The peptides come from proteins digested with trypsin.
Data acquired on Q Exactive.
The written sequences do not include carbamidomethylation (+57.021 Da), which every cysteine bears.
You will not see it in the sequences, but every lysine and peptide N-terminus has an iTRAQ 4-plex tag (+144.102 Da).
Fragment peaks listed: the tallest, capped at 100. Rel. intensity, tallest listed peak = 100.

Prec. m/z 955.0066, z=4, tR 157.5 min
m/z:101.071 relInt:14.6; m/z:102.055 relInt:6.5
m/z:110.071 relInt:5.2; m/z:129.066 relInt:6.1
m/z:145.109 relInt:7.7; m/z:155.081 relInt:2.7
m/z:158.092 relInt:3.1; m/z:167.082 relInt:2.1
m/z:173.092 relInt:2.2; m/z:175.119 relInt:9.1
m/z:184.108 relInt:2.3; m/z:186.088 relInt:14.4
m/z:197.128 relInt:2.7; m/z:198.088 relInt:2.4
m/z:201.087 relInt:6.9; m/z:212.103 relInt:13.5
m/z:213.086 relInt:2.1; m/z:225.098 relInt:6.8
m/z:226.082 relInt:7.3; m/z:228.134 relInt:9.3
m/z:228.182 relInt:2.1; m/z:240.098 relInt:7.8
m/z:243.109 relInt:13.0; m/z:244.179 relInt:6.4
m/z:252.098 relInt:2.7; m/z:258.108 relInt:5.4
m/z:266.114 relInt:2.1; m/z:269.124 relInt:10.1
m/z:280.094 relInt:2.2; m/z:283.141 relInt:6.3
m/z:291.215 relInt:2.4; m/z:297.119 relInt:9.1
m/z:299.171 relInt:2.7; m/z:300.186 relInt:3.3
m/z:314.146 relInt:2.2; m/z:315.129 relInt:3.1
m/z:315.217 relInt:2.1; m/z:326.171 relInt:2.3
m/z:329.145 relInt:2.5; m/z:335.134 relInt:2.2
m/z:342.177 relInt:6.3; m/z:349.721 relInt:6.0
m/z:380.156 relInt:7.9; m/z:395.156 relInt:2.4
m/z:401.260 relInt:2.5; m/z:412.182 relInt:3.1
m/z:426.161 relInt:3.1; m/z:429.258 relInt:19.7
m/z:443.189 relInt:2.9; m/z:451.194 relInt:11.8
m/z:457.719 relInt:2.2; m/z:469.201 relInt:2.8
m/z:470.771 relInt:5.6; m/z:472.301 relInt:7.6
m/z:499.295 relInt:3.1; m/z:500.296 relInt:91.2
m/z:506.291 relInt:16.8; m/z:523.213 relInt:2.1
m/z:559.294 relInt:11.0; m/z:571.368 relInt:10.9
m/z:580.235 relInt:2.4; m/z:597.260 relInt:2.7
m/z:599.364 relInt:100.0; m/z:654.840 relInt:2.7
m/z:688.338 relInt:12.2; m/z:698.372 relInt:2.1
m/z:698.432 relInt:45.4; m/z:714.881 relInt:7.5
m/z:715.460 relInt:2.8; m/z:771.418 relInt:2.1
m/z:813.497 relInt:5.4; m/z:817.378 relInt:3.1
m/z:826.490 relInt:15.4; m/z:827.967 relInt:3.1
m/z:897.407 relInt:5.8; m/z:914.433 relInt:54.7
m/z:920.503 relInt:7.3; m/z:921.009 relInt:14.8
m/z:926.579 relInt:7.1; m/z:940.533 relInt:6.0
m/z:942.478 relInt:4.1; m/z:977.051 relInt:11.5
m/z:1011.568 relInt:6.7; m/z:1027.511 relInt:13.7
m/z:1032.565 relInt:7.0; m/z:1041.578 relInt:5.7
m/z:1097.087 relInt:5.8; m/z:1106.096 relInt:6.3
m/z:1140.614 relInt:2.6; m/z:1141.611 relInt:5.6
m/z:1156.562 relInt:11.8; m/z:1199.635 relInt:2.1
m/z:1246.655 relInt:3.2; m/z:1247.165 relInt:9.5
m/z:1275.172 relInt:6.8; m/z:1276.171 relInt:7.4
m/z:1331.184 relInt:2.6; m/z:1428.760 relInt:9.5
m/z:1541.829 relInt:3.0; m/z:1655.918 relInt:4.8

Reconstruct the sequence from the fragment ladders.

The neutral mass is 3815.997 Da for the 4+ precursor at m/z 955.0066.

y series, reading in from the C-terminus, initial value water plus a proton (19.018):
y1 175.119: +156.101 = R
y 559.294: +384.175 = a gap (residues unknown)
y 688.338: +129.044 = E
y 817.378: +129.040 = E
y 914.433: +97.055 = P
y 1027.511: +113.078 = L/I
y 1156.562: +129.051 = E
y 1428.760: +272.198 = K(+144.10)
y 1541.829: +113.069 = L/I
Step from the last y ion to MH+: 2275.18 = a gap (residues unknown)

b series, read from the N-terminus, starting from a proton (1.007):
b1 244.179: +243.172 = V with the terminal +144.10
b2 315.217: +71.038 = A
b3 429.258: +114.041 = N
b4 500.296: +71.038 = A
b5 599.364: +99.068 = V
b6 698.432: +99.068 = V
b7 826.490: +128.058 = Q
b8 940.533: +114.043 = N
b9 1011.568: +71.035 = A
b10 1140.614: +129.046 = E

Across the two ladders, b 1140.614 to the complement of y 1541.829: 1135.57 = a gap (residues unknown)

Reading, N- to C-terminus: VANAVVQNAE<1135.57>LKELPEE<384.175>R (unresolved stretches are given as masses). Mass does not tell L from I, so L stands for either.

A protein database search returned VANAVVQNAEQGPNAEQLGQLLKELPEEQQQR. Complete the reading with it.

1135.57 = QGPNAEQLGQL (calculated 1135.562)
384.175 = QQQ (calculated 384.176)
The peptide's calculated mass is 3816.001 Da.

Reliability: 99%
Peak assignments:
101.07  immonium Q
102.06  immonium E
145.11  whole tag
155.08  internal GP
158.09  y1-NH3
173.09  internal AE-CO
175.12  y1
184.11  internal PN-CO
186.09  internal AN
201.09  internal AE
212.10  internal PN
228.13  internal VQ
240.10  internal EQ-H2O
243.11  internal QN
244.18  b1
258.11  internal EQ
269.12  internal GPN
283.14  internal QGP
297.12  internal NAE-H2O
299.17  internal QLG
314.15  internal QNA
315.13  internal NAE
315.22  b2
329.15  internal AEQ
342.18  internal VQN
401.26  a3
412.18  internal EQGP
429.26  b3
443.19  internal QNAE
457.72  y7 2+
472.30  a4
500.30  b4
559.29  y4
571.37  a5
599.36  b5
688.34  y5
698.43  b6
714.88  y10 2+
771.42  y11 2+
817.38  y6
826.49  b7
827.97  y12 2+
897.41  y7-NH3
914.43  y7
920.50  y14 2+
921.01  y14 2+ isotope
940.53  b8
977.05  y15 2+
1011.57  b9
1027.51  y8
1032.57  y16-NH3 2+
1097.09  y17-NH3 2+
1140.61  b10
1156.56  y9
1246.66  y20 2+
1275.17  y21 2+
1428.76  y10
1541.83  y11